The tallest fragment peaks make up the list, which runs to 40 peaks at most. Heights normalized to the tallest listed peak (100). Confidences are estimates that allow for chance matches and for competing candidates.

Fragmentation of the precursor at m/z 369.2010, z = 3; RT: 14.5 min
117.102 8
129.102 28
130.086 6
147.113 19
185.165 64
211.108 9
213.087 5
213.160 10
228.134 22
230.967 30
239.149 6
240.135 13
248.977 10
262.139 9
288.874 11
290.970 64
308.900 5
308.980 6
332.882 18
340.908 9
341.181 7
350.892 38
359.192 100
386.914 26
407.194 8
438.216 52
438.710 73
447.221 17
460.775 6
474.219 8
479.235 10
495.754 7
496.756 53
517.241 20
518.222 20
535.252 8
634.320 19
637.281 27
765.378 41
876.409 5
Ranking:
1. IVQKYDPDK	very strong
Modifications: none; Monoisotopic mass: 1104.5815 Da; Bond coverage: 8 of 8; Order not shown by the fragments: none
Marked peaks: y1-H2O 129.102, y1-NH3 130.086, y1 147.113, a2 185.165, int. DP 213.087, b2 213.160, int. VQ 228.134, y2 262.139, y3-H2O 341.181, y3 359.192, int. KYD 407.194, y7-H2O++ 438.216, y7-NH3++ 438.710, y7++ 447.221, y4 474.219, y8++ 496.756, int. QKYD 535.252, y5 637.281, y6 765.378, y7-NH3 876.409

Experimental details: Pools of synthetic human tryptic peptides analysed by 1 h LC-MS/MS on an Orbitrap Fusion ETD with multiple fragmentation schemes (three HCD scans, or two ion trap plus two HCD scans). Experimental condition: run type: standard. Fragmentation = HCD. The sample consists of synthetic peptides.